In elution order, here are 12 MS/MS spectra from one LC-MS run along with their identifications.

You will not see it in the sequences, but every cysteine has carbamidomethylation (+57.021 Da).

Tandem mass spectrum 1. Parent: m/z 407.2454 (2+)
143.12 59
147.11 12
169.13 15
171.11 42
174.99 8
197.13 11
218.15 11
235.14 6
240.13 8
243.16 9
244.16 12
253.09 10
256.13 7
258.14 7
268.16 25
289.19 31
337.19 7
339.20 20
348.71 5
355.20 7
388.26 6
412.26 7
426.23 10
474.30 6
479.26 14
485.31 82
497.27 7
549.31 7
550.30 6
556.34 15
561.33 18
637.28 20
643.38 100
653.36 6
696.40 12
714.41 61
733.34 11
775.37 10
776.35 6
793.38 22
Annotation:
643.38 → y7
485.31 → y5
714.41 → y8
143.12 → a2
171.11 → b2
289.19 → y3
268.16 → internal APV
339.20 → internal APVA
169.13 → internal PV-CO
556.34 → y6
696.40 → y8-H2O
147.11 → y1
197.13 → internal PV
218.15 → y2
426.23 → b5
243.16 → y5 2+
240.13 → b3-H2O
256.13 → internal SAP
258.14 → b3
355.20 → internal SAPV
388.26 → y4
348.71 → y8-H2O 2+
Best match: VASAPVAAK
Confidence: almost certain
Could also be: nothing close
PTMs: none | Species: Bdellovibrio bacteriovorus | Stretches of unproven order: none

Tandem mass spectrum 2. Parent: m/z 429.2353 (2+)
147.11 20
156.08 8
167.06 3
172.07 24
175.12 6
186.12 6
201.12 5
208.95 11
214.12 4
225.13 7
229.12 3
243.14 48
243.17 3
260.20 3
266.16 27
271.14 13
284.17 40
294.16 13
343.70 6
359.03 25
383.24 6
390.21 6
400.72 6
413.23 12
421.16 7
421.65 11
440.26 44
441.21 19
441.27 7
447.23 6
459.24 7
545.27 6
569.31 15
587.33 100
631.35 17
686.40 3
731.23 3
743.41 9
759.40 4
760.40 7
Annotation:
587.33 → y5
243.14 → a4
440.26 → y4
284.17 → y2
266.16 → y2-H2O
172.07 → b3
147.11 → y1
294.16 → y5 2+
271.14 → b4
743.41 → y7
383.24 → y3
343.70 → y6 2+
400.72 → y8 2+
214.12 → internal GGV
686.40 → y6
Best match: GGGVFGVHK
Confidence: almost certain
Could also be: nothing close
PTMs: none | Species: Bdellovibrio bacteriovorus | Stretches of unproven order: none

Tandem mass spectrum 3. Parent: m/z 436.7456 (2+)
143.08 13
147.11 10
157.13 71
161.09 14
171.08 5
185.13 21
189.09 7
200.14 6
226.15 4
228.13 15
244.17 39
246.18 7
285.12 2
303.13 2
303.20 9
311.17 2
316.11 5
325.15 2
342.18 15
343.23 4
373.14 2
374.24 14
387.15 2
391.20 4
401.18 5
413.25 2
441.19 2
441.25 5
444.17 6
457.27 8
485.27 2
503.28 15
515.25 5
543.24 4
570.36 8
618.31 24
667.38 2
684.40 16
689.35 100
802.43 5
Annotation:
244.17 → y2
684.40 → y6
342.18 → internal NIN
161.09 → a2
147.11 → y1
570.36 → y5
457.27 → y4
189.09 → b2
441.25 → internal NINV
171.08 → b2-H2O
343.23 → y3
226.15 → y2-H2O
311.17 → internal NVP
285.12 → b3-H2O
667.38 → y6-NH3
303.13 → b3
Best match: STNINVPK
Confidence: almost certain
Could also be: nothing close
PTMs: none | Species: Bdellovibrio bacteriovorus | Stretches of unproven order: S1-T2
Probable second peptide in the scan: ALADEAGVK (2+), giving b2 185.13, y2 246.18, y3 303.20, y4 374.24, y5 503.28, y6 618.31, y7 689.35, y8 802.43

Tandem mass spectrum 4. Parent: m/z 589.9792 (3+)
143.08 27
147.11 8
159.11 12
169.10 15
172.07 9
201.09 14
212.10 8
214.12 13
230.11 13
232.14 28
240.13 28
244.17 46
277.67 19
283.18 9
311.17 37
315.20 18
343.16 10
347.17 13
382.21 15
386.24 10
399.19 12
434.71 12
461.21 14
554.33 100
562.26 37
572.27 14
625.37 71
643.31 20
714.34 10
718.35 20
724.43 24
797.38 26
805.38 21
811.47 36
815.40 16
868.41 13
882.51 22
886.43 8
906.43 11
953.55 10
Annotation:
554.33 → y6
625.37 → y7
244.17 → y2
311.17 → internal APAA
811.47 → y9
240.13 → internal APA
143.08 → b2
797.38 → b9-H2O
724.43 → y8
882.51 → y10
643.31 → b7
277.67 → y6 2+
315.20 → y3
815.40 → b9
169.10 → internal AP
572.27 → b6
201.09 → internal AE
214.12 → b3
230.11 → internal TQ
868.41 → b10-H2O
953.55 → y11
343.16 → b4
714.34 → b8
386.24 → y4
212.10 → internal TQ-H2O
147.11 → y1
886.43 → b10
Best match: AAAETQAATAASVAPAAAPK
Confidence: almost certain
Could also be: nothing close
PTMs: none | Species: Bdellovibrio bacteriovorus | Stretches of unproven order: T5-Q6, P15-A16

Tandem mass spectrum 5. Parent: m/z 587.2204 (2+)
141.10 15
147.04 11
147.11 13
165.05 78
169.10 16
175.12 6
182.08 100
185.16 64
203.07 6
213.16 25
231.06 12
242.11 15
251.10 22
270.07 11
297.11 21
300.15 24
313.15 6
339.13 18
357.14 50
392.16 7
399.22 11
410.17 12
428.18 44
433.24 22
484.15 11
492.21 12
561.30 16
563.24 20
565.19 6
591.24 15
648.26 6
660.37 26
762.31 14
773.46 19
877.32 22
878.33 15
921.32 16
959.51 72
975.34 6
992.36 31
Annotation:
182.08 → y1
357.14 → internal PGSD
428.18 → b5
992.36 → b10
297.11 → y2
563.24 → a6
169.10 → b2
591.24 → b6
242.11 → internal PGS
141.10 → a2
762.31 → b8
410.17 → b5-H2O
565.19 → y5-H2O
648.26 → b7
975.34 → b10-NH3
313.15 → b4
Best match: APGSDYGNDDY
Confidence: almost certain
Could also be: nothing close
PTMs: none | Species: Bdellovibrio bacteriovorus | Stretches of unproven order: A1-P2, G3-S4
Probable second peptide in the scan: VLGEIVQSAQK (2+), giving y1 147.11, b2 213.16, b4 399.22, y4 433.24, y5 561.30, y6 660.37, y9 959.51

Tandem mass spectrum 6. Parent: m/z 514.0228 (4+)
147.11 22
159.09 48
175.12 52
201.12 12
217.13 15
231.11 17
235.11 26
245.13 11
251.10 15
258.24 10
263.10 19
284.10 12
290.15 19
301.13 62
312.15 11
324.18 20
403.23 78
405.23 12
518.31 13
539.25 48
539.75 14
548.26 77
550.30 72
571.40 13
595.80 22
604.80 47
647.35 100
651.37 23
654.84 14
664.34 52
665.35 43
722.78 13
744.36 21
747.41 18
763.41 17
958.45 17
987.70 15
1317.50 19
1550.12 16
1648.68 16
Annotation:
647.35 → y5
403.23 → y3
548.26 → b10 2+
550.30 → y4
301.13 → b2
175.12 → y1
539.25 → b10-H2O 2+
604.80 → b11 2+
595.80 → b11-H2O 2+
324.18 → y5 2+
290.15 → y2
958.45 → b9
217.13 → internal PF-CO
518.31 → internal PGLHI
245.13 → internal PF
Best match: YHTTMGPGLHIVVPFIDR
Confidence: almost certain
Could also be: nothing close
PTMs: none | Species: Bdellovibrio bacteriovorus | Stretches of unproven order: Y1-H2, T3-L9

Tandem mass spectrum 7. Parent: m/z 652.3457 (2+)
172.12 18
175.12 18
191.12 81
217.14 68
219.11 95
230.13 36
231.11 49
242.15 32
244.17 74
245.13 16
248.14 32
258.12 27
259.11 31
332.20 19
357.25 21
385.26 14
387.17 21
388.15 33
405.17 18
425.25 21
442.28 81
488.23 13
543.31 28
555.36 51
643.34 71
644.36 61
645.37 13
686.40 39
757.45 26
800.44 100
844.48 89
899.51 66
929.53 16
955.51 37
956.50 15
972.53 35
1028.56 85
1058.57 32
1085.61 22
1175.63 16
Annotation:
800.44 → y7
1028.56 → y9
442.28 → y4
643.34 → precursor-H2O 2+
217.14 → internal ML-CO
899.51 → y8
555.36 → y5
686.40 → y6
388.15 → b3-NH3
248.14 → a2
259.11 → b2-NH3
258.12 → b2-H2O
387.17 → b3-H2O
425.25 → y4-NH3
405.17 → b3
175.12 → y1
245.13 → internal ML
1175.63 → y10
385.26 → y3
Best match: QFEVNMLGPLR
Confidence: almost certain
Could also be: nothing close
PTMs: none | Species: Bdellovibrio bacteriovorus | Stretches of unproven order: P9-L10
Probable second peptide in the scan: AFLQSLTGELPK (2+), giving b2 219.11, y2 244.17, b3 332.20, y3 357.25, y5 543.31, y7 757.45, y8 844.48, y9 972.53

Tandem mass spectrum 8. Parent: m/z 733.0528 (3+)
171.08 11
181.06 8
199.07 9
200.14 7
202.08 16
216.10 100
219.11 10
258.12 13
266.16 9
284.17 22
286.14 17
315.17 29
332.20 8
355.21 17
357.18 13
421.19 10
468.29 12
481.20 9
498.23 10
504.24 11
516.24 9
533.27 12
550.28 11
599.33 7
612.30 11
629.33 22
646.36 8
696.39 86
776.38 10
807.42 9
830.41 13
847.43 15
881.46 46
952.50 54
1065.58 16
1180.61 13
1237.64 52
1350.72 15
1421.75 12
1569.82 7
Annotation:
216.10 → b2
696.39 → y6
952.50 → y9
1237.64 → y12
881.46 → y8
315.17 → b3
284.17 → y2
629.33 → b6
286.14 → internal IGD
355.21 → y3
1065.58 → y10
202.08 → internal SN
847.43 → b8
1350.72 → y13
357.18 → internal AIGD
830.41 → b8-NH3
1180.61 → y11
1421.75 → y14
468.29 → y4
550.28 → internal PMLAH
612.30 → b6-NH3
219.11 → internal FA
498.23 → b5-H2O
807.42 → y7-NH3
266.16 → y2-H2O
516.24 → b5
199.07 → b2-NH3
332.20 → internal IFA
599.33 → y5
Best match: TNVSNIFAIGDIAGQPMLAHK
Confidence: almost certain
Could also be: nothing close
PTMs: none | Species: Bdellovibrio bacteriovorus | Stretches of unproven order: T1-N2, S4-N5, G14-Q15, H20-K21

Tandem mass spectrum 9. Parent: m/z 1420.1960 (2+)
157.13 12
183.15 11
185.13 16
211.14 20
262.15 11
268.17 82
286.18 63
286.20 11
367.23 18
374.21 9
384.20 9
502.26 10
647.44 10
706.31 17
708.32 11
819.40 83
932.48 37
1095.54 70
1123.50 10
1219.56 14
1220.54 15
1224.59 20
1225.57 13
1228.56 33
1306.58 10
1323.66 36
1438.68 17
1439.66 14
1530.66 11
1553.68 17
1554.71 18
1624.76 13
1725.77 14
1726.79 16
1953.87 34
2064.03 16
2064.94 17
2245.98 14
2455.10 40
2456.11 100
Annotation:
2456.11 → y21 iso1
819.40 → y7
268.17 → b3-H2O
1095.54 → y9
286.18 → b3
2455.10 → y21
932.48 → y8
1323.66 → y11
1953.87 → y17
211.14 → internal PI
1224.59 → y10
367.23 → b4-H2O
1553.68 → y13
706.31 → y6
2064.94 → y18-NH3
1438.68 → y12
185.13 → b2
1219.56 → y21-NH3 2+
1725.77 → y15
1624.76 → y14
157.13 → a2
262.15 → y2
183.15 → internal PI-CO
502.26 → internal PIYQ
374.21 → internal PIY
Best match: AITVPIYQNNTADDVEYILNNSESR
Confidence: almost certain
Could also be: nothing close
PTMs: none | Species: Bdellovibrio bacteriovorus | Stretches of unproven order: A1-I2, P5-Q8, N20-E23, S24-R25

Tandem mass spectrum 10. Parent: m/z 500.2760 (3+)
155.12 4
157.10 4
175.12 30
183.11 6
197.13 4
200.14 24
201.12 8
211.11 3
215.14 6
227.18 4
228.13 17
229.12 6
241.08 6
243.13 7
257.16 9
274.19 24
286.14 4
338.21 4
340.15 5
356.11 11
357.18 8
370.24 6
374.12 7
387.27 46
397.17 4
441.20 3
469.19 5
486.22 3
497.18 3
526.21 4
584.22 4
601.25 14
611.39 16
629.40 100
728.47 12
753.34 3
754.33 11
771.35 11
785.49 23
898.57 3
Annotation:
629.40 → y5
387.27 → y3
175.12 → y1
200.14 → a2
274.19 → y2
785.49 → y7
228.13 → b2
611.39 → y5-H2O
601.25 → b5
728.47 → y6
771.35 → b7
356.11 → internal EED-H2O
754.33 → b7-NH3
257.16 → y2-NH3
357.18 → b3
201.12 → internal DL-CO
243.13 → internal LE
374.12 → internal EED
370.24 → y3-NH3
229.12 → internal DL
215.14 → internal LE-CO
340.15 → b3-NH3
469.19 → b4-NH3
286.14 → internal DLG
157.10 → internal GV
584.22 → b5-NH3
227.18 → internal LL
898.57 → y8
753.34 → b7-H2O
486.22 → b4
211.11 → b2-NH3
Best match: NLEEDLGVELLVR
Confidence: almost certain
Could also be: nothing close
PTMs: none | Stretches of unproven order: N1-L2, E9-L10

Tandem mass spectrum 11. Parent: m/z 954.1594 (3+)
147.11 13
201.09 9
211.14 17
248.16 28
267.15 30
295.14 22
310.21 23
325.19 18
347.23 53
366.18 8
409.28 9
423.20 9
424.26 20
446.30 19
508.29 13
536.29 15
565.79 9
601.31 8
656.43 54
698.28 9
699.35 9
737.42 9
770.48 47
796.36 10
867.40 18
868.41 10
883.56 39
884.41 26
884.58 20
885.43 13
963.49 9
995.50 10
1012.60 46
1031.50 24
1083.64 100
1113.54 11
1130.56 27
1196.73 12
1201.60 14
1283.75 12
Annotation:
1083.64 → y10
656.43 → y6
347.23 → y3
770.48 → y7
1012.60 → y9
883.56 → y8
267.15 → a2
248.16 → y2
1130.56 → b10
1031.50 → b9
310.21 → internal PLV
295.14 → b2
424.26 → internal NPLV
446.30 → y4
325.19 → internal INP
867.40 → b8-NH3
211.14 → internal PL
536.29 → b5
1201.60 → b11
508.29 → a5
147.11 → y1
1196.73 → y11
1283.75 → y12
1113.54 → b10-NH3
796.36 → b7-NH3
423.20 → b4
409.28 → internal PLVV
201.09 → internal AE
699.35 → b6
366.18 → b3
Best match: FFAGLYNAFVATDCSIAEINPLVVTK
Confidence: almost certain
Could also be: nothing close
PTMs: only the fixed ones | Species: Bdellovibrio bacteriovorus | Stretches of unproven order: N7-F9, T12-C14, P21-L22

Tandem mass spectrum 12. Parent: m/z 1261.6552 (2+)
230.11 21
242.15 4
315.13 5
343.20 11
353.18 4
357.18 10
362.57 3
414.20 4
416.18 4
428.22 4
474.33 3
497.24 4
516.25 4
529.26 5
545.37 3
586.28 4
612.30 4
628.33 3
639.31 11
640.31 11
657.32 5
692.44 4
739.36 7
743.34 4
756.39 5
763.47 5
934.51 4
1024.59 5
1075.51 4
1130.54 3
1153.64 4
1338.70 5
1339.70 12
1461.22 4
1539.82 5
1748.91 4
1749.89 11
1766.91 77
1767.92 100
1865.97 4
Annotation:
1767.92 → y16 iso1
1766.91 → y16
230.11 → b2
1749.89 → y16-NH3
343.20 → b3
639.31 → b6-H2O
357.18 → internal LQD
739.36 → b7-NH3
756.39 → b7
657.32 → b6
1024.59 → y9
763.47 → y7
1338.70 → y12
315.13 → internal QDA
1748.91 → y16-H2O
692.44 → y6
414.20 → internal QDAV
428.22 → internal LQDA
1153.64 → y10
1865.97 → y17
242.15 → internal QL
586.28 → b5
545.37 → y5
474.33 → y4
Best match: TQLQDAVPMSLGQEFNAFATLLK
Confidence: almost certain
Could also be: nothing close
PTMs: none | Stretches of unproven order: T1-Q2, Q4-D5, P8-L11, G12-Q13, F15-N16, T20-K23

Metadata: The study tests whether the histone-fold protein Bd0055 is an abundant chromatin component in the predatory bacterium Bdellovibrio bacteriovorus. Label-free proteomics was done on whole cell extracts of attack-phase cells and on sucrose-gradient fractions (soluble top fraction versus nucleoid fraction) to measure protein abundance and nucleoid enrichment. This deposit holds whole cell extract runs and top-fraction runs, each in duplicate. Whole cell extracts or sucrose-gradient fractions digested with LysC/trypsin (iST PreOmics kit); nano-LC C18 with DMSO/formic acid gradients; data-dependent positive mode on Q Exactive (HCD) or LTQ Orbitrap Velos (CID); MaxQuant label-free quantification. Recorded for this sample: organism: Bdellovibrio bacteriovorus; material: cells; extract: whole cell extract; method: Q Exactive, HCD, 120 min gradient. The sample was digested using trypsin. Fragmentation was carried out by HCD.